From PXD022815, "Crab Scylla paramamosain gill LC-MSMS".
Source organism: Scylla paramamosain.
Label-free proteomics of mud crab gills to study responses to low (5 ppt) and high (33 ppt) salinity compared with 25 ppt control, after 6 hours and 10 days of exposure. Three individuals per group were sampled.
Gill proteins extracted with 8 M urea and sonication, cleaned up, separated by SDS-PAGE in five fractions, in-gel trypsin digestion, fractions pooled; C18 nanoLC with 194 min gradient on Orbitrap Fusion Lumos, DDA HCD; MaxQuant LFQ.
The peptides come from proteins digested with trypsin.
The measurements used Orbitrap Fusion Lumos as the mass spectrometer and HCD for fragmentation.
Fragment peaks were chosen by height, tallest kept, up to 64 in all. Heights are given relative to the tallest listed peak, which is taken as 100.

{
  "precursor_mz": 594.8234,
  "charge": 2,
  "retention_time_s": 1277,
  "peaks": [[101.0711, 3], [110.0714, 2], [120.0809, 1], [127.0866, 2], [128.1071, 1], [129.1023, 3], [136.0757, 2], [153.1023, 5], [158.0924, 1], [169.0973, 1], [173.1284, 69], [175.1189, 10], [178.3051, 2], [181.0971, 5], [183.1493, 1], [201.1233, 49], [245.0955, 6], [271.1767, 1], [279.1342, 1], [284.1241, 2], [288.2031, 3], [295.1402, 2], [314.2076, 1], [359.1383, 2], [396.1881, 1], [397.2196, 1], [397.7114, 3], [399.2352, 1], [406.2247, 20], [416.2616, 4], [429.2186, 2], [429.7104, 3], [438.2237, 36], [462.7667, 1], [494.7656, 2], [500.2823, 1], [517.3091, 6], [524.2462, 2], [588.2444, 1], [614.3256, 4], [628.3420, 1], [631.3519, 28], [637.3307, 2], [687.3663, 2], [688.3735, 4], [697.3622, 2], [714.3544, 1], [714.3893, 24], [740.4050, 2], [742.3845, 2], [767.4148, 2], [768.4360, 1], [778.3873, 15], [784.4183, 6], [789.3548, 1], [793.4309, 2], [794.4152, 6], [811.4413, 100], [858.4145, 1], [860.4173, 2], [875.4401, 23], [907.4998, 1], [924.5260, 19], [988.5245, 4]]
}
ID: TVLPM(+15.99)NTQIR
ID confidence: 99%
Elemental formula: C50H89N15O16S; Monoisotopic mass: 1187.6332 Da; Mass error: -0.8 ppm; Intensity explained: 86%; Backbone bonds with an ion: 8 of 9; Precursor neutral mass: 1187.632 Da
Explained peaks: 101.0711 (immonium Q), 158.0924 (y1-NH3), 173.1284 (a2), 175.1189 (y1), 201.1233 (b2), 245.0955 (int(PM(+15.99))), 271.1767 (y2-NH3), 288.2031 (y2), 314.2076 (b3), 359.1383 (int(PM(+15.99)N)), 399.2352 (y3-NH3), 406.2247 (y7-CH4SO++), 416.2616 (y3), 429.2186 (y7-H2O++), 429.7104 (y7-NH3++), 438.2237 (y7++), 462.7667 (y8-CH4SO++), 494.7656 (y8++), 500.2823 (y4-NH3), 517.3091 (y4), 588.2444 (int(PM(+15.99)NTQ)), 614.3256 (y5-NH3), 631.3519 (y5), 714.3893 (y6-CH4SO), 778.3873 (y6), 811.4413 (y7-CH4SO), 858.4145 (y7-NH3), 875.4401 (y7), 924.5260 (y8-CH4SO), 988.5245 (y8)